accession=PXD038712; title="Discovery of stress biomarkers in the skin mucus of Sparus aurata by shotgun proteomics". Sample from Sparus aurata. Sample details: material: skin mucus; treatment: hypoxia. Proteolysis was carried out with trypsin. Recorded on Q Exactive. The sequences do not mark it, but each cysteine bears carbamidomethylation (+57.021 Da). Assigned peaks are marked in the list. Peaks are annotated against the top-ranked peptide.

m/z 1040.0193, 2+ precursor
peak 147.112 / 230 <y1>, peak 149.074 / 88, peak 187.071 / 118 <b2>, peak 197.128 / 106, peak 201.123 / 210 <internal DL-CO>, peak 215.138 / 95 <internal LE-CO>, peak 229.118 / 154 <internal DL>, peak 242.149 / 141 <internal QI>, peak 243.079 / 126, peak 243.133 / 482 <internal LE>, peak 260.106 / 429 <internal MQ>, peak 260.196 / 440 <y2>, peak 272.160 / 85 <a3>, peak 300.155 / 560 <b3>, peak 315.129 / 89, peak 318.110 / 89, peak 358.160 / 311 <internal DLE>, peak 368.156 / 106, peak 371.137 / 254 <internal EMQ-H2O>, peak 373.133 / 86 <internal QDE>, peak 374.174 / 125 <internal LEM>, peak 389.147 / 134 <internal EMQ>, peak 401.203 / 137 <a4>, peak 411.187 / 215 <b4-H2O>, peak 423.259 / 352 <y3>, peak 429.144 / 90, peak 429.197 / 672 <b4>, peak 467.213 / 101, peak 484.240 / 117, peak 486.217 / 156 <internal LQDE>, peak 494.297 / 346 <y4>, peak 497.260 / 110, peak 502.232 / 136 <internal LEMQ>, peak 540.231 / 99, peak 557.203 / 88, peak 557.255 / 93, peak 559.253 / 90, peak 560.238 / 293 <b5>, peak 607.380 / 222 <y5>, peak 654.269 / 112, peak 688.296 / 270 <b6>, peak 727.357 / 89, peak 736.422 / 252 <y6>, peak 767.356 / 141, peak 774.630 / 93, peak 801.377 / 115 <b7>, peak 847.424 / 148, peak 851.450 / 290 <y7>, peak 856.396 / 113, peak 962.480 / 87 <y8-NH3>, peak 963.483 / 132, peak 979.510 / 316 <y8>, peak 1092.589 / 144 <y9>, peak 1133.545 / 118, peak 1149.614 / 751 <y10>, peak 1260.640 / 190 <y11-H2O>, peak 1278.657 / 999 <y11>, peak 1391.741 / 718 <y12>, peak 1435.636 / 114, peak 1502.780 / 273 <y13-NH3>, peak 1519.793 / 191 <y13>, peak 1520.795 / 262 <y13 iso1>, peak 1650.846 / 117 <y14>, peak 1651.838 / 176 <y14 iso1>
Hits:
1) ADLEMQIEGLQDELAYLK: 0.99
Elemental formula: C91H147N21O32S
Theoretical neutral mass: 2078.0242 Da
Mass error: -0.1 ppm
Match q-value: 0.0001